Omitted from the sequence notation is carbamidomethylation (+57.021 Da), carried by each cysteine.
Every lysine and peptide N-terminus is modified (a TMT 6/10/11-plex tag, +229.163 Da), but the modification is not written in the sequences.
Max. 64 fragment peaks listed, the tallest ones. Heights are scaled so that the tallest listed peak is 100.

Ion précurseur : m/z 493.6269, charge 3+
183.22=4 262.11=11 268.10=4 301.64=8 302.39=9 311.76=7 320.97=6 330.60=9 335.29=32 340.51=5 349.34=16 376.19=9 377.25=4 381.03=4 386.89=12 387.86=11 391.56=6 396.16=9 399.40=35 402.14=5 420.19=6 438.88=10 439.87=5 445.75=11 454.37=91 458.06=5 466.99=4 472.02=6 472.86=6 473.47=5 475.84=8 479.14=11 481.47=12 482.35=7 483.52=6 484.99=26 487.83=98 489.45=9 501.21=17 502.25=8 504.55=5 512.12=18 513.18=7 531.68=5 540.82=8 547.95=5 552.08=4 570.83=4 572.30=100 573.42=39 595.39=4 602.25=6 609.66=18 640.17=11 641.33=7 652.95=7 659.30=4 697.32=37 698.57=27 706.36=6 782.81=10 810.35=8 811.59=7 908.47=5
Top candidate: TAVAPLGQLHSR, confident, 99%
PTMs: only the fixed ones
Molecular formula: C62[13C]4H112N19[15N]O18
Explained intensity: 62%
From protein: Transmembrane protein with metallophosphoesterase domain (Tmppe, D3Z286)
Taxon: Mus musculus
Neutral mass: 1477.859 Da
Residues whose order the peaks leave open: T1-A2
Annotated peaks: 572.30 (b4), 487.83 (prec-H2O 3+), 454.37 (y8 2+), 573.42 (b4 13C), 697.32 (y6), 399.40 (y3), 335.29 (b5 2+), 609.66 (b10 2+), 512.12 (y4), 501.21 (b3), 349.34 (y6 2+), 640.17 (y5), 262.11 (y2), 810.35 (y7), 540.82 (b9 2+), 652.95 (b11 2+), 513.18 (y4 13C), 420.19 (b7 2+), 402.14 (b2)

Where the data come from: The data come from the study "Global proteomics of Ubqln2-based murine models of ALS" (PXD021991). The study covers Homo sapiens and Mus musculus. Recorded for this sample: material: hippocampus; tmt channels: Ubqln2 knockout and wild type littermates mixed; method: TMT10-plex SPS-MS3, Orbitrap Fusion; fraction: 10. enzyme=trypsin. The fragmentation method was CID. Fragments were measured at unit resolution, so match them within 0.5 m/z.